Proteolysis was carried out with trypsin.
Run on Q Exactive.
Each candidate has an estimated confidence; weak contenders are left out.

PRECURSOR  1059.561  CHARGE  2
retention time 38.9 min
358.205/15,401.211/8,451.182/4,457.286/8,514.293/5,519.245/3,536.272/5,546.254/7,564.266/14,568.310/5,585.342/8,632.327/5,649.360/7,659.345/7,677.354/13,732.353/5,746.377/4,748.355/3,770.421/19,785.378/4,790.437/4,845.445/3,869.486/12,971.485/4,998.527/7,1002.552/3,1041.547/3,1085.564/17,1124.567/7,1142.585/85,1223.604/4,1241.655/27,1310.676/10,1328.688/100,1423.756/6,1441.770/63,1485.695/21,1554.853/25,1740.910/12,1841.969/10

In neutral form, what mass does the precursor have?
2117.107 Da, calculated as (m/z − 1.00728) × 2.

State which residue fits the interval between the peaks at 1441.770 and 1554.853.
Between the peaks lies a gap of 113.083, matching leucine or isoleucine (L/I), for which the residue mass is 113.084.

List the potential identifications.
YLTGEIISVGSEVGQQVGPGK - 99%

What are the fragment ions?
ion	m/z
y14	1328.688
y12	1142.585
y15	1441.770
y13	1241.655
y16	1554.853
y8	770.421
y11	1085.564
b5	564.266
b6	677.354
y9	869.486
y18	1740.910
y19	1841.969
y14-H2O	1310.676
y6	585.342
y12-H2O	1124.567
y10	998.527
b5-H2O	546.254
b6-H2O	659.345
a6	649.360
y15-H2O	1423.756
y6-NH3	568.310
a5	536.272
b7	790.437